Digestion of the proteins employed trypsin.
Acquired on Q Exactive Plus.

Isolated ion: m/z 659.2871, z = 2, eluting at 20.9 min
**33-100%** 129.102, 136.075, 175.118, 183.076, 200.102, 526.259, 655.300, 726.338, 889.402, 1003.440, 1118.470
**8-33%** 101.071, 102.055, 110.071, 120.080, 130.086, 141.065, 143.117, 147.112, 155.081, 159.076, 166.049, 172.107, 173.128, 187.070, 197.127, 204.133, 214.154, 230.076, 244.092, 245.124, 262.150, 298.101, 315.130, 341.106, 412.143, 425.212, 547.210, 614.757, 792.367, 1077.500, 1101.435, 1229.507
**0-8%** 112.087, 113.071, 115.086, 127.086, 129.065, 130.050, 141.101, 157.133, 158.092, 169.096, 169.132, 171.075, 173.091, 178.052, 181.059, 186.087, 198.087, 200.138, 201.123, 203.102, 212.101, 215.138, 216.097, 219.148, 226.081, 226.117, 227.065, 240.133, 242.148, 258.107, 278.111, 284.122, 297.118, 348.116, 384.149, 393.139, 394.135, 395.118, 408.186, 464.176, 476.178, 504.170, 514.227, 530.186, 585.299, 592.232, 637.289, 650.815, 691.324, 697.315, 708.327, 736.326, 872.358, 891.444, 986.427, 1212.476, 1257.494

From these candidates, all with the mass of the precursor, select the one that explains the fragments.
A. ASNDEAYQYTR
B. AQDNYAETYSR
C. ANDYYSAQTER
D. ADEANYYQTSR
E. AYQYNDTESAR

Answer: B
Compare the matched b and y ions: 2 for A, 12 for B, 4 for C, 3 for D and 1 for E.

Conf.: 99%
Fragment annotation:
m/z 101.071: imm. Q
m/z 102.055: imm. E
m/z 112.087: imm. R-NH3
m/z 136.075: imm. Y
m/z 158.092: y1-NH3
m/z 172.107: a2
m/z 175.118: y1
m/z 183.076: b2-NH3
m/z 200.102: b2
m/z 216.097: internal-QD-CO
m/z 230.076: internal-DN
m/z 244.092: internal-QD
m/z 245.124: y2-NH3
m/z 262.150: y2
m/z 278.111: internal-NY
m/z 297.118: b3-H2O
m/z 298.101: b3-NH3
m/z 315.130: b3
m/z 393.139: internal-DNY
m/z 408.186: y3-NH3
m/z 412.143: b4-NH3
m/z 425.212: y3
m/z 464.176: internal-DNYA
m/z 526.259: y4
m/z 592.232: b5
m/z 614.757: y10-H2O^2+
m/z 637.289: y5-H2O
m/z 655.300: y5
m/z 708.327: y6-H2O
m/z 726.338: y6
m/z 889.402: y7
m/z 1003.440: y8
m/z 1101.435: y9-NH3
m/z 1118.470: y9
m/z 1229.507: y10-NH3